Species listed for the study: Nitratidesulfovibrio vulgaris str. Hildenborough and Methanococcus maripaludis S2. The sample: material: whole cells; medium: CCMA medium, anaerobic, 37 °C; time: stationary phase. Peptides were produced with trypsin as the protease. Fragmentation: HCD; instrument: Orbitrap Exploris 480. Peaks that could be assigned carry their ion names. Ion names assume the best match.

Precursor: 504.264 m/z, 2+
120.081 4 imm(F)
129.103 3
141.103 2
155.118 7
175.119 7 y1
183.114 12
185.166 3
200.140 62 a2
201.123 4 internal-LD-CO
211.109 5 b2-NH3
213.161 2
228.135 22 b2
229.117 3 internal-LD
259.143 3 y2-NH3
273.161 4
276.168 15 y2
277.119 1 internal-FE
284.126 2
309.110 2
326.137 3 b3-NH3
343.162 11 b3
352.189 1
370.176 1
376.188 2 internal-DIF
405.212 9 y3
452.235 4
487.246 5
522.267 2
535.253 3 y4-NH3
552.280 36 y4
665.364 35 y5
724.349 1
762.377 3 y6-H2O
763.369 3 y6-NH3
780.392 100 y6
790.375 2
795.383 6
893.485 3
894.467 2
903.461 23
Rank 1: NLDIFETR
Confidence in the match: 0.99
Bonds covered: 6 of 7
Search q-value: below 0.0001
From protein: HTH OST-type domain-containing protein (DVU_0091, Q72FX2)
Position in protein: 213-220
Measured neutral mass: 1006.513 Da